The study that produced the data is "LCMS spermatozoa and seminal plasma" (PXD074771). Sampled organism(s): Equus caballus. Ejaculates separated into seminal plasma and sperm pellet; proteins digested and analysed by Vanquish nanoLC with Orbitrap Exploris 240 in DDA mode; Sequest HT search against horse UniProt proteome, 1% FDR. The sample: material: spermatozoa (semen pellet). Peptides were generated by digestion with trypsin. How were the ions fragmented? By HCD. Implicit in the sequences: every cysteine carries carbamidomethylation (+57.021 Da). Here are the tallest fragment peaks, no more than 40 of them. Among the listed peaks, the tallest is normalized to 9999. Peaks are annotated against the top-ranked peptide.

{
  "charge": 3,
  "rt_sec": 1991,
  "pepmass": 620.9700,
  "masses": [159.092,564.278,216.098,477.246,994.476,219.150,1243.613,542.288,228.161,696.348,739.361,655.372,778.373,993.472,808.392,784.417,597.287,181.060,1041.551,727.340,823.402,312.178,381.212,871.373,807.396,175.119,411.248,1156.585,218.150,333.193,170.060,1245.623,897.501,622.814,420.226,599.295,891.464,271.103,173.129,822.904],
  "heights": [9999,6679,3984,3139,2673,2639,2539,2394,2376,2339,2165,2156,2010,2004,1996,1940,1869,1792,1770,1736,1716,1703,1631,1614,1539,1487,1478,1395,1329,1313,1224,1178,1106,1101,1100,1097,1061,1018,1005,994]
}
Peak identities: 175.119 y1 +R, 312.178 y2 +H, 411.248 y3 +V, 542.288 y4 +M, 655.372 y5 +L, 784.417 y6 +E, 897.501 y7 +L, 1041.551 y9 +GS, 1156.585 y10 +D, 1243.613 y11 +S, 822.904 y16^2+, 216.098 b2 +SQ, 823.402 y16^2+ M+1
Peptide: SQGGSSLSDGSLELMVHR selected as M+1 (confidence 90%)
Mods: none
Calculated mass: 1858.8843 Da
Cleavages seen: 11 of 17
Residues the ladder does not order: S1-Q2, G3-L7, G10-S11